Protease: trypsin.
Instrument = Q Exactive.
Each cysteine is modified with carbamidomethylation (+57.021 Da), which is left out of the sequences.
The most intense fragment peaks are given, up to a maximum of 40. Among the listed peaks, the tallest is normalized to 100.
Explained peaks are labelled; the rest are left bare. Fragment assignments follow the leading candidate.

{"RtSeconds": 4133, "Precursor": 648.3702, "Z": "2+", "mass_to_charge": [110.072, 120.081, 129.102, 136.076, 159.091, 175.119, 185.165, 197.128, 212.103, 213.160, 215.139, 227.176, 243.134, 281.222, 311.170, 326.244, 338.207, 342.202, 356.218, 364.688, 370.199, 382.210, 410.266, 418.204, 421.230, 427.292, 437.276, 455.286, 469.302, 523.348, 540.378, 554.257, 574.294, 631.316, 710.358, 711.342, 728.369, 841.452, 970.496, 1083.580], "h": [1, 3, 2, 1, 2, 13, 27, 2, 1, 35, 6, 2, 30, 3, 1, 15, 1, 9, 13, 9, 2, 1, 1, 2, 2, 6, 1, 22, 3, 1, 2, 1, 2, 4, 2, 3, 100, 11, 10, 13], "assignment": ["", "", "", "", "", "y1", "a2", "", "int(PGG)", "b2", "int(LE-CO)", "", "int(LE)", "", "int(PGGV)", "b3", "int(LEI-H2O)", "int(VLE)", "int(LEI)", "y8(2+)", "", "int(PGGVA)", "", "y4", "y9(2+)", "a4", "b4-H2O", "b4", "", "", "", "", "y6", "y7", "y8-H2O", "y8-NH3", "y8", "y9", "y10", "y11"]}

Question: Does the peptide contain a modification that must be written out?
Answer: No, nothing to report.

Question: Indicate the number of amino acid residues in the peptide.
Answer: Peptide length = 13 residues.

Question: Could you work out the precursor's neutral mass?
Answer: (m/z − 1.00728) × 2 = 1294.726 Da.

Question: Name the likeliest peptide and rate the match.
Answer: LVLEIPGGVAGDR
Reliability: 0.99

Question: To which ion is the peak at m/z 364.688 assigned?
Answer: At m/z 364.688: y8(2+), corresponding to the last 8 residues (PGGVAGDR), charge 2+.

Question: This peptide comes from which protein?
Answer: Uncharacterized protein (MXAN_4674, Q1D3D3), residues 283 to 295.

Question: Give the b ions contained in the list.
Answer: b2, b3 and b4.